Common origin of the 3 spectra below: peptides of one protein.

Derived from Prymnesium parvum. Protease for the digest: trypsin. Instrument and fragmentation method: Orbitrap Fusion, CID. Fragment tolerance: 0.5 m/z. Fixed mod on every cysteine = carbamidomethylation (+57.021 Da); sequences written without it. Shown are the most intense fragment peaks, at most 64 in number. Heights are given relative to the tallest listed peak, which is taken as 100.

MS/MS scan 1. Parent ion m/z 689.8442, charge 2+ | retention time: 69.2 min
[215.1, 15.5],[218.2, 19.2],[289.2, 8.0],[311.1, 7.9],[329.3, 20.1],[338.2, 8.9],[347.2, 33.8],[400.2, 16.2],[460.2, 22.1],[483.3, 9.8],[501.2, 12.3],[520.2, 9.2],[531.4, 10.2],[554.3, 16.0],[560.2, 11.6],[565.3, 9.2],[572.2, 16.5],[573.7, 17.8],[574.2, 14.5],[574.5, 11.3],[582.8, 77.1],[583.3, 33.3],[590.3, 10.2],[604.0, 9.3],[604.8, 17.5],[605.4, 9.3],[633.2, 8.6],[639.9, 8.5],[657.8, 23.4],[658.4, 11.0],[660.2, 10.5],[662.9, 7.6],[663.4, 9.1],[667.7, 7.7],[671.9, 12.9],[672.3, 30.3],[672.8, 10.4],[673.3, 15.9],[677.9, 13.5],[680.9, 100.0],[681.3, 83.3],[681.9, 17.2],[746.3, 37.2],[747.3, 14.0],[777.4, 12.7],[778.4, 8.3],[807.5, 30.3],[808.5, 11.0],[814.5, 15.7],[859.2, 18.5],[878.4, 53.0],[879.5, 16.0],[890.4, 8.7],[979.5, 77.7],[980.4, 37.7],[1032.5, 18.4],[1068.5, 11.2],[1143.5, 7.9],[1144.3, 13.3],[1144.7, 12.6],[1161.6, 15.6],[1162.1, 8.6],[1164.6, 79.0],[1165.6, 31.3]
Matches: {"TLGQTAM[Oxidation]EALEAK": "very high, 99%"}
Ion assignments:
[215.1, 15.5] b2+,[218.2, 19.2] y2+,[289.2, 8.0] ?,[311.1, 7.9] ?,[329.3, 20.1] ?,[338.2, 8.9] ?,[347.2, 33.8] y3+,[400.2, 16.2] b4+,[460.2, 22.1] y4+,[483.3, 9.8] b5-H2O+,[501.2, 12.3] b5+,[520.2, 9.2] ?,[531.4, 10.2] y5+,[554.3, 16.0] y10++ or b6-H2O+,[560.2, 11.6] ?,[565.3, 9.2] ?,[572.2, 16.5] b6+,[573.7, 17.8] ?,[574.2, 14.5] ?,[574.5, 11.3] ?,[582.8, 77.1] y11++,[583.3, 33.3] ?,[590.3, 10.2] ?,[604.0, 9.3] ?,[604.8, 17.5] ?,[605.4, 9.3] ?,[633.2, 8.6] ?,[639.9, 8.5] ?,[657.8, 23.4] ?,[658.4, 11.0] ?,[660.2, 10.5] ?,[662.9, 7.6] ?,[663.4, 9.1] ?,[667.7, 7.7] ?,[671.9, 12.9] ?,[672.3, 30.3] ?,[672.8, 10.4] ?,[673.3, 15.9] ?,[677.9, 13.5] ?,[680.9, 100.0] precursor-H2O++,[681.3, 83.3] ?,[681.9, 17.2] ?,[746.3, 37.2] ?,[747.3, 14.0] ?,[777.4, 12.7] ?,[778.4, 8.3] ?,[807.5, 30.3] y7+,[808.5, 11.0] y7+ isotope,[814.5, 15.7] ?,[859.2, 18.5] ?,[878.4, 53.0] y8+,[879.5, 16.0] y8+ isotope,[890.4, 8.7] ?,[979.5, 77.7] y9+,[980.4, 37.7] y9+ isotope,[1032.5, 18.4] b10+,[1068.5, 11.2] ?,[1143.5, 7.9] b11-H2O+,[1144.3, 13.3] ?,[1144.7, 12.6] ?,[1161.6, 15.6] b11+,[1162.1, 8.6] ?,[1164.6, 79.0] y11+,[1165.6, 31.3] y11+ isotope

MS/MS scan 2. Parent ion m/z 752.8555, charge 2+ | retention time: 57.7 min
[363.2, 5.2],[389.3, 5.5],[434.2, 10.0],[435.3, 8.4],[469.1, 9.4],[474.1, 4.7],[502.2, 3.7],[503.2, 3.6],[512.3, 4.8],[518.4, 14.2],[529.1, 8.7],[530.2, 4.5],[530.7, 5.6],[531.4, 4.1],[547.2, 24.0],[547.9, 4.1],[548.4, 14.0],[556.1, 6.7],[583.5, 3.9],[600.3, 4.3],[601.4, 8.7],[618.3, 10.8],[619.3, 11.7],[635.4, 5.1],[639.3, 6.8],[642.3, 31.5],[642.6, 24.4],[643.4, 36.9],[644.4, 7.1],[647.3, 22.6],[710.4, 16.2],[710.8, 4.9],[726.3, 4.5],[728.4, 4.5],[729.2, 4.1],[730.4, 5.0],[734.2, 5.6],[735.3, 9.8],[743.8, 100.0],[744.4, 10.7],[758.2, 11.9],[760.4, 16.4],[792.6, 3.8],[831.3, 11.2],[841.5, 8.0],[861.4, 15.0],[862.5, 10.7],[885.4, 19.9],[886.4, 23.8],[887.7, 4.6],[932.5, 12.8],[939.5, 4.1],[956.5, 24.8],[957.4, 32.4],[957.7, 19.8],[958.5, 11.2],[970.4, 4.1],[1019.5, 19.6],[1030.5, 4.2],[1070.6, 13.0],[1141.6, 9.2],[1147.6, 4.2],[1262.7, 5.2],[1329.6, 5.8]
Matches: {"QNDQSTAIEEIEK": "very high, 99%"}
Ion assignments:
[363.2, 5.2] ?,[389.3, 5.5] y3+,[434.2, 10.0] ?,[435.3, 8.4] ?,[469.1, 9.4] b4-NH3+,[474.1, 4.7] ?,[502.2, 3.7] ?,[503.2, 3.6] ?,[512.3, 4.8] ?,[518.4, 14.2] y4+,[529.1, 8.7] ?,[530.2, 4.5] ?,[530.7, 5.6] ?,[531.4, 4.1] ?,[547.2, 24.0] ?,[547.9, 4.1] ?,[548.4, 14.0] ?,[556.1, 6.7] b5-NH3+,[583.5, 3.9] ?,[600.3, 4.3] ?,[601.4, 8.7] ?,[618.3, 10.8] ?,[619.3, 11.7] ?,[635.4, 5.1] ?,[639.3, 6.8] ?,[642.3, 31.5] ?,[642.6, 24.4] ?,[643.4, 36.9] ?,[644.4, 7.1] ?,[647.3, 22.6] y5+,[710.4, 16.2] ?,[710.8, 4.9] ?,[726.3, 4.5] ?,[728.4, 4.5] b7-NH3+,[729.2, 4.1] ?,[730.4, 5.0] ?,[734.2, 5.6] ?,[735.3, 9.8] ?,[743.8, 100.0] precursor-H2O++,[744.4, 10.7] ?,[758.2, 11.9] ?,[760.4, 16.4] y6+,[792.6, 3.8] ?,[831.3, 11.2] y7+,[841.5, 8.0] b8-NH3+,[861.4, 15.0] ?,[862.5, 10.7] ?,[885.4, 19.9] ?,[886.4, 23.8] ?,[887.7, 4.6] ?,[932.5, 12.8] y8+,[939.5, 4.1] ?,[956.5, 24.8] ?,[957.4, 32.4] ?,[957.7, 19.8] ?,[958.5, 11.2] ?,[970.4, 4.1] b9-NH3+,[1019.5, 19.6] y9+,[1030.5, 4.2] ?,[1070.6, 13.0] ?,[1141.6, 9.2] ?,[1147.6, 4.2] y10+,[1262.7, 5.2] y11+,[1329.6, 5.8] ?

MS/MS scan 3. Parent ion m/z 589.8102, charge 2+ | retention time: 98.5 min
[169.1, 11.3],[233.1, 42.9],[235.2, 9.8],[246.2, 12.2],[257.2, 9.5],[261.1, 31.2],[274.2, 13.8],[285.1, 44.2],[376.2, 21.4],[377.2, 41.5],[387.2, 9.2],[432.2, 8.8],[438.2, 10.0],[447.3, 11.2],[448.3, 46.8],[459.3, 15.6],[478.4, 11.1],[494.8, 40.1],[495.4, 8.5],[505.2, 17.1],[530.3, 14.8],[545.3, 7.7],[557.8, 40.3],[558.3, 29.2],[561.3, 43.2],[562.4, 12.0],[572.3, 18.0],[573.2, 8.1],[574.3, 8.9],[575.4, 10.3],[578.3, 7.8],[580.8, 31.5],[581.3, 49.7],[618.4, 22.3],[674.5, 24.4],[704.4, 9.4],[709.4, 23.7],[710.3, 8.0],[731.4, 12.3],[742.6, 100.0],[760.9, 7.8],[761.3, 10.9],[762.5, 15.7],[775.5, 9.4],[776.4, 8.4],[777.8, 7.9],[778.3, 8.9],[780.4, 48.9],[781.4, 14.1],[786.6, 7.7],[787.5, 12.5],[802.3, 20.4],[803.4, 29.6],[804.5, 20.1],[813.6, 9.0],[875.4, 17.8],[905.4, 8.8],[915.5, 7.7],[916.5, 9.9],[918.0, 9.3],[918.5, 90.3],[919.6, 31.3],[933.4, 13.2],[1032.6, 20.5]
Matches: {"M[Oxidation]LDEILAMVK": "very high, 99%"}
Ion assignments:
[169.1, 11.3] ?,[233.1, 42.9] a2+,[235.2, 9.8] ?,[246.2, 12.2] y2+,[257.2, 9.5] ?,[261.1, 31.2] b2+,[274.2, 13.8] ?,[285.1, 44.2] ?,[376.2, 21.4] b3+,[377.2, 41.5] y3+,[387.2, 9.2] ?,[432.2, 8.8] ?,[438.2, 10.0] ?,[447.3, 11.2] ?,[448.3, 46.8] y4+,[459.3, 15.6] ?,[478.4, 11.1] ?,[494.8, 40.1] ?,[495.4, 8.5] ?,[505.2, 17.1] b4+,[530.3, 14.8] ?,[545.3, 7.7] ?,[557.8, 40.3] ?,[558.3, 29.2] ?,[561.3, 43.2] y5+,[562.4, 12.0] y5+ isotope,[572.3, 18.0] ?,[573.2, 8.1] ?,[574.3, 8.9] ?,[575.4, 10.3] ?,[578.3, 7.8] ?,[580.8, 31.5] ?,[581.3, 49.7] precursor-H2O++,[618.4, 22.3] b5+,[674.5, 24.4] y6+,[704.4, 9.4] ?,[709.4, 23.7] ?,[710.3, 8.0] ?,[731.4, 12.3] b6+,[742.6, 100.0] ?,[760.9, 7.8] ?,[761.3, 10.9] ?,[762.5, 15.7] ?,[775.5, 9.4] ?,[776.4, 8.4] ?,[777.8, 7.9] ?,[778.3, 8.9] ?,[780.4, 48.9] ?,[781.4, 14.1] ?,[786.6, 7.7] y7-NH3+,[787.5, 12.5] ?,[802.3, 20.4] ?,[803.4, 29.6] y7+,[804.5, 20.1] ?,[813.6, 9.0] ?,[875.4, 17.8] ?,[905.4, 8.8] ?,[915.5, 7.7] b8-H2O+,[916.5, 9.9] ?,[918.0, 9.3] ?,[918.5, 90.3] y8+,[919.6, 31.3] y8+ isotope,[933.4, 13.2] b8+,[1032.6, 20.5] b9+

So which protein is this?
Uncharacterized protein (AB1Y20_003908, A0AB34J558).

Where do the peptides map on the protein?
TLGQTAMEALEAK (694-706), MLDEILAMVK (740-749), QNDQSTAIEEIEK (982-994).

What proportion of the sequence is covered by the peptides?
The peptides include 36 of the 1054 residues of the protein (3%).